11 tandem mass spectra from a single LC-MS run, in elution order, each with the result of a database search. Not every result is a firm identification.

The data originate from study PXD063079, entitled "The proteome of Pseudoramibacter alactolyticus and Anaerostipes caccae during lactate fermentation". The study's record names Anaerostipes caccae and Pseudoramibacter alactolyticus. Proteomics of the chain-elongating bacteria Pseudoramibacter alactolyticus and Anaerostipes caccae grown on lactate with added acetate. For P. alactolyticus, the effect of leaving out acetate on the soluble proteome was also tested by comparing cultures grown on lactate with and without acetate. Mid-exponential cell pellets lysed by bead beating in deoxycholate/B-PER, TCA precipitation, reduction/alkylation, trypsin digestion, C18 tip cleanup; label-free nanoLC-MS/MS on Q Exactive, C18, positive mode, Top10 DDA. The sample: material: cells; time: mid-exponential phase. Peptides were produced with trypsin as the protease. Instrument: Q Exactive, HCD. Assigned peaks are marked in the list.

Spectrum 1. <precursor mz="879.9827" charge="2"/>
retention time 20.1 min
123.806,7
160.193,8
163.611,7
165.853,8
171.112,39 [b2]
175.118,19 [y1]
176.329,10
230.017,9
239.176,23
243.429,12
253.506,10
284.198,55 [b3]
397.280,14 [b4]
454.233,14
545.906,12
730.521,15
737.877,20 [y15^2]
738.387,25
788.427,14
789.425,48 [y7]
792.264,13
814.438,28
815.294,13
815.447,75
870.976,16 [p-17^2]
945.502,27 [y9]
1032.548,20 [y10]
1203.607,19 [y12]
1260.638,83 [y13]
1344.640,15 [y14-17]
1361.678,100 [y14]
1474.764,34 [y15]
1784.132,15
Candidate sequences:
1. VAIITGGNSGVGEQTAKR isolated at M+1, probability 0.99
Calculated monoisotopic mass: 1756.9432 Da; Explained intensity: 62%; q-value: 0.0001

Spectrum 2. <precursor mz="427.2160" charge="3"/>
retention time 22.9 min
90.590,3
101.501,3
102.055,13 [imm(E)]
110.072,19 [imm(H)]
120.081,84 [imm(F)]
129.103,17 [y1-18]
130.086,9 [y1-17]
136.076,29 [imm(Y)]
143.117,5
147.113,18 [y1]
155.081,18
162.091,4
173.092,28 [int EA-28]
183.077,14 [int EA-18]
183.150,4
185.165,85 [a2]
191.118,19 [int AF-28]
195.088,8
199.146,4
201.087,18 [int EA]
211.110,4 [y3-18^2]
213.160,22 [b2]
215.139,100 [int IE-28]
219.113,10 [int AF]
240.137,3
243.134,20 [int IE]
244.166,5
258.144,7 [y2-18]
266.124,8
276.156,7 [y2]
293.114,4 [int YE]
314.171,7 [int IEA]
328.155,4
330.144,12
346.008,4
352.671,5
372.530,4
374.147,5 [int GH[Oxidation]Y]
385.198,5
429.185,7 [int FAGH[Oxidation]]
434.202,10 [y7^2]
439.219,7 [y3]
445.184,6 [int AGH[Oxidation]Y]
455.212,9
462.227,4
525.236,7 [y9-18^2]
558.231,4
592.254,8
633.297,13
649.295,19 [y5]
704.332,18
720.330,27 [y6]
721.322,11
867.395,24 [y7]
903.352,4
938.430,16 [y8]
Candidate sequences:
1. VIEAFAGH[Oxidation]YEK, probability 0.65

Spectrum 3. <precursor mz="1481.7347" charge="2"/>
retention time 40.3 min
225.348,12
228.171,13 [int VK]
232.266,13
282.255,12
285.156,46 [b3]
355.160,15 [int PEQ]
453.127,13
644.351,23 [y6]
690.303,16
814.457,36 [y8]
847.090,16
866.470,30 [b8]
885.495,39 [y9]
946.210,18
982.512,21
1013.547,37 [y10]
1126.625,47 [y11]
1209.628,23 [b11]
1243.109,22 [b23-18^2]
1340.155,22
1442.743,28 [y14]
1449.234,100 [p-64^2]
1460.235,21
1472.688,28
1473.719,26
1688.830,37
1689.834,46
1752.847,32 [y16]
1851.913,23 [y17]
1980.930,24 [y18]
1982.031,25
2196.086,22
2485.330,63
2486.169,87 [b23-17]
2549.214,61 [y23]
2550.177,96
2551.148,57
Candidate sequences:
1. ANVKPEQVDEVYM[Oxidation]GC[Carbamidomethyl]VIQAGLGQNVAR isolated at M+1, probability 0.90
Calculated monoisotopic mass: 2960.4484 Da; Explained intensity: 55%; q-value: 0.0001

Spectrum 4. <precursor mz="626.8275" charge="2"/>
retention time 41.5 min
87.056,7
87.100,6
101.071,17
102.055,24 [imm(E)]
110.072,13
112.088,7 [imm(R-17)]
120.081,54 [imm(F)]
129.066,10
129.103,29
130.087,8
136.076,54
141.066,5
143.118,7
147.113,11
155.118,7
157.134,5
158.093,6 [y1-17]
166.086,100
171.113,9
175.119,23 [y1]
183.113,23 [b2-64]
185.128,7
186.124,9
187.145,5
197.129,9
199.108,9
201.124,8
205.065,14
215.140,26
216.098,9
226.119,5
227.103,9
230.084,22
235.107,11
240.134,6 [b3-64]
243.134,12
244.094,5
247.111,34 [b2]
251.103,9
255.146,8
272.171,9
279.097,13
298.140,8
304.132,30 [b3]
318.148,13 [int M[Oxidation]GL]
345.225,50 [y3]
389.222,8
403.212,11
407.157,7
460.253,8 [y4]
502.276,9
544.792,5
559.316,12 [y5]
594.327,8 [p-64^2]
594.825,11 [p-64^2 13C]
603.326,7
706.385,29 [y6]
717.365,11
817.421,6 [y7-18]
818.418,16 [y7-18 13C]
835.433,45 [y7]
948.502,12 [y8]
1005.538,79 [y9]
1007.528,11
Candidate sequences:
1. VM[Oxidation]GLEFVDGIR isolated at M+1, probability 0.99
Calculated monoisotopic mass: 1250.6329 Da; Explained intensity: 47%; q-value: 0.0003

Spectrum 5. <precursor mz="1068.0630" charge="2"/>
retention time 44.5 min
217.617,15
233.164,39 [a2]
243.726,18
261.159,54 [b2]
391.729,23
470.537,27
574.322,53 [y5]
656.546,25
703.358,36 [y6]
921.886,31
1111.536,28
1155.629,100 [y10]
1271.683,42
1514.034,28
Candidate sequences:
1. LFLNYNVDPNKLEGIQEK isolated at M+1, probability 0.45
2. LFLNYN[Deamidated]VDPNKLEGIQEK, probability 0.05
3. LFLN[Deamidated]YNVDPNKLEGIQEK, probability 0.05

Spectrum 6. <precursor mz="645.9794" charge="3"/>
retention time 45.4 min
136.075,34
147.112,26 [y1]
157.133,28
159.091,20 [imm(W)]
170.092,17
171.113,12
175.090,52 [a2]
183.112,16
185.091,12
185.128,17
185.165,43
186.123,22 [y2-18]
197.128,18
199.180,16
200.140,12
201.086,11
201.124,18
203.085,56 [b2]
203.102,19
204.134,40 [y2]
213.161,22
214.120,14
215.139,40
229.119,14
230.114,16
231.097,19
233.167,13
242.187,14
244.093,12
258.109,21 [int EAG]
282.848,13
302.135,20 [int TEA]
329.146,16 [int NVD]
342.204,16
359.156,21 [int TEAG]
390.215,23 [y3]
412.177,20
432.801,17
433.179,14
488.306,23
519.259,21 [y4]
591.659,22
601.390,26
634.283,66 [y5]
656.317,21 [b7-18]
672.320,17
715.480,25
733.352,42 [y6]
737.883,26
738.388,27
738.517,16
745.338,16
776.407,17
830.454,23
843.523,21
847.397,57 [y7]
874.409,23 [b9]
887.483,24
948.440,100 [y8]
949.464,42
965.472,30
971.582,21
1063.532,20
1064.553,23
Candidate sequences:
1. AMITEAGAEITNVDEWGK isolated at M+1, probability 0.99
Calculated monoisotopic mass: 1933.9091 Da; Explained intensity: 41%; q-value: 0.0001

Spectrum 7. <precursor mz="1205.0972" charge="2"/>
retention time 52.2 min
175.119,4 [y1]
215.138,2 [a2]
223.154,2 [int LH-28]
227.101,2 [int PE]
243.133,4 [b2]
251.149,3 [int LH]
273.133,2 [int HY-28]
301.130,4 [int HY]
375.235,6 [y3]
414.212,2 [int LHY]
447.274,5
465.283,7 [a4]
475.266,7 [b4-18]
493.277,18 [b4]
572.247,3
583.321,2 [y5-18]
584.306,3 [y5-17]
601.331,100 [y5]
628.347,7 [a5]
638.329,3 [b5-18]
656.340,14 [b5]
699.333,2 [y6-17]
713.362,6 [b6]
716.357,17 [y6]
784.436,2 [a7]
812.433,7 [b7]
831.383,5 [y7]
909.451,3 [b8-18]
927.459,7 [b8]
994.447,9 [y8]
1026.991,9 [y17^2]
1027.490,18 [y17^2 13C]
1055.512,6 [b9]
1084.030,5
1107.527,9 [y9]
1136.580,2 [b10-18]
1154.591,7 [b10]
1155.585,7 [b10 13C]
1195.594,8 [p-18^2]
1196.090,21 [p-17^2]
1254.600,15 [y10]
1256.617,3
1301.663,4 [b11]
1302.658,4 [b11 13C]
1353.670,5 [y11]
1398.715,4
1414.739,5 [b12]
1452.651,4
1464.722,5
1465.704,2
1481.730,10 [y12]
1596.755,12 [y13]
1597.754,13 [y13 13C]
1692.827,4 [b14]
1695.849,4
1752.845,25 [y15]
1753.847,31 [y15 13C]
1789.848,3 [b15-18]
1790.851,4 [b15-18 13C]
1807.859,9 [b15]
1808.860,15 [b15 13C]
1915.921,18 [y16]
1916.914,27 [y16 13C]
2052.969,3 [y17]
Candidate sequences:
1. ELLHYGVDQVFLYDDPELSR isolated at M+1, probability 0.99
Calculated monoisotopic mass: 2407.1696 Da; Explained intensity: 94%; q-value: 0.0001

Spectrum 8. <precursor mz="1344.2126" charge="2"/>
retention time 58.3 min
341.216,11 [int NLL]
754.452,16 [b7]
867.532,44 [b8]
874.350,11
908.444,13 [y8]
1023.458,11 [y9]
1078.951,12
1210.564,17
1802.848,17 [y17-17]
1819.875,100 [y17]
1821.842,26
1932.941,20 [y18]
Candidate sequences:
1. EKGVNLLIPVDTVVADDFSNDANIK isolated at M+1, probability 0.60

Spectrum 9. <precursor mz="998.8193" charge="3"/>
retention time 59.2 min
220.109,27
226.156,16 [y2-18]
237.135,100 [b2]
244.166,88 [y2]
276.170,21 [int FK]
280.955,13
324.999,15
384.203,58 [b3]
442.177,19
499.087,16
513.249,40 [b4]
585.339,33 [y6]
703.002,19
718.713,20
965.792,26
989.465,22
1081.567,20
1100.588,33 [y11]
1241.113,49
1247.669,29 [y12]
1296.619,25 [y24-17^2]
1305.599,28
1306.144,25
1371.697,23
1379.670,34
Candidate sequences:
1. VHFEPMDAN[Deamidated]GEELFKFESTVVGGNIPK isolated at M+2, probability 0.85
Calculated monoisotopic mass: 2991.4324 Da; Explained intensity: 55%

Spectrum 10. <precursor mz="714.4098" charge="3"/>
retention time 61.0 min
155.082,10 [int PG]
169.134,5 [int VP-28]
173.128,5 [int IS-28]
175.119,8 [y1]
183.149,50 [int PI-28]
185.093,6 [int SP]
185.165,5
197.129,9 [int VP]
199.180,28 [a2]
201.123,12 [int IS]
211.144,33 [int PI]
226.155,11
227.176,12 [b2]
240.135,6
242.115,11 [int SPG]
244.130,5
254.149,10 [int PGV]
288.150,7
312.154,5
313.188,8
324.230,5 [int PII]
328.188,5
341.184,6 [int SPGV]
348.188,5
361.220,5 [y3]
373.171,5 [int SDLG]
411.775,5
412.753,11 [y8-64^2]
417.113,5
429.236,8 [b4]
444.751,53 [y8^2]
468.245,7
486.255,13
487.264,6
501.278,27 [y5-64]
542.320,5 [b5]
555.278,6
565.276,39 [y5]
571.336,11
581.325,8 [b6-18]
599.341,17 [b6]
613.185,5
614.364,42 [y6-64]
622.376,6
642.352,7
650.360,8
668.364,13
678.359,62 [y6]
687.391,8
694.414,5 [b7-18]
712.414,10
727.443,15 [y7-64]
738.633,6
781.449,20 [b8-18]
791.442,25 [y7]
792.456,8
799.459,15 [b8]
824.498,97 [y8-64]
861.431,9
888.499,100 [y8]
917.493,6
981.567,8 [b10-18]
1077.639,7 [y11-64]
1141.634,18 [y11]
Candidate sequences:
1. LISDLGLSISPGVPIIGM[Oxidation]VSR isolated at M+1, probability 0.99
Calculated monoisotopic mass: 2139.1973 Da; Explained intensity: 80%; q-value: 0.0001

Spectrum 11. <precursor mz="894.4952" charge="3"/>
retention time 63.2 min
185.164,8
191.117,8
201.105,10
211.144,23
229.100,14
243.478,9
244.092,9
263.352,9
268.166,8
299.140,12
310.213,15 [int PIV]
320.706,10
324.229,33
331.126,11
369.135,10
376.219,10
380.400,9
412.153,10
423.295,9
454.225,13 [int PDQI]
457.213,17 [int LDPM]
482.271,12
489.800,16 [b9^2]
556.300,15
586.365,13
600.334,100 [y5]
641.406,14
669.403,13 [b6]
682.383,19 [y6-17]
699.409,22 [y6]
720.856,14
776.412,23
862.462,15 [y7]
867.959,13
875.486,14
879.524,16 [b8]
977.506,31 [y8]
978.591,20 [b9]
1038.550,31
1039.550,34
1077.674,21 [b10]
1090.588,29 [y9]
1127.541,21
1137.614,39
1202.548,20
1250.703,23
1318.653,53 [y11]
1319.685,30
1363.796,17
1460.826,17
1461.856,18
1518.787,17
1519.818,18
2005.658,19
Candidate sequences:
1. IKQLDAPIVVGLDPMLDYVPDQIK isolated at M+1, probability 0.90
Calculated monoisotopic mass: 2679.4557 Da; Explained intensity: 39%; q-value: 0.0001